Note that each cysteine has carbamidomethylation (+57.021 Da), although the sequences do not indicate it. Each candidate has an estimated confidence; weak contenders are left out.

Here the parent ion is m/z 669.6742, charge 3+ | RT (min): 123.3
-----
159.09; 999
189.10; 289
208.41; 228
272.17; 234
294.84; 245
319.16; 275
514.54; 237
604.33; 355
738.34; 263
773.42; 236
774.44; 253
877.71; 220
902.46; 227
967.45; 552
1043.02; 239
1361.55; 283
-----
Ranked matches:
- RFPTATVESEDGITALN(+0.98)GK - 80%
Observed mass: 2006.001 Da
Ion assignments:
- y3+, 319.16
- y6+, 604.33
- b7+, 773.42
- y8+, 774.44
- b8+, 902.46

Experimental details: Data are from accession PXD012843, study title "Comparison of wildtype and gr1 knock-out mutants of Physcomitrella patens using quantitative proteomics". The specimen is from Physcomitrium patens. Sample details: material: protonema; treatment: low light; mixed genotypes: wild type background (plastid roGFP2 sensor line) and gr1 knockout. The peptides come from proteins digested with trypsin. Peptides were fragmented with HCD and the spectra were recorded on Q Exactive.